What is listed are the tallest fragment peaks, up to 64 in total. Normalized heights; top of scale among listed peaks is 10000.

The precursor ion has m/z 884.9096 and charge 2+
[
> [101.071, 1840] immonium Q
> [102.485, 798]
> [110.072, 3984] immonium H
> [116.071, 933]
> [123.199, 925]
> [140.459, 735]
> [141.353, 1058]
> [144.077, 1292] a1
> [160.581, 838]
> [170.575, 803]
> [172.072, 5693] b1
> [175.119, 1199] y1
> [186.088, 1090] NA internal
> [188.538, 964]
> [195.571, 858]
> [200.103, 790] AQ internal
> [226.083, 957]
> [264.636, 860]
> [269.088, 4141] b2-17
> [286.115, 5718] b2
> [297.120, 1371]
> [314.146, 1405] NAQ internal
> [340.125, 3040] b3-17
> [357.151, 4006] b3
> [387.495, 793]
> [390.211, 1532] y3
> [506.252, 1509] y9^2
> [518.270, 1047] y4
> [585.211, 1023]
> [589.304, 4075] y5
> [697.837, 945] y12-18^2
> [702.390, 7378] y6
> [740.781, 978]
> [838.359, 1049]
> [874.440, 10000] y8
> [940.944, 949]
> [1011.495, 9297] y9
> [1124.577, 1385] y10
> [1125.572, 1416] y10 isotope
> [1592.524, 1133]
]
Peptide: [+43.0058]-QNAQC[+57.0215]LHGDIAQSQR 99%
Modified residues: carbamylation on the N-terminus and carbamidomethylation on C5
Theoretical neutral mass: 1767.8071 Da
Error: -1.4 ppm
Cleavages seen: 11 of 14
Order not shown by the fragments: Q4-C5, G8-D9, S13-Q14

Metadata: The sample comes from Homo sapiens. Enzyme: trypsin. The method of fragmentation was HCD.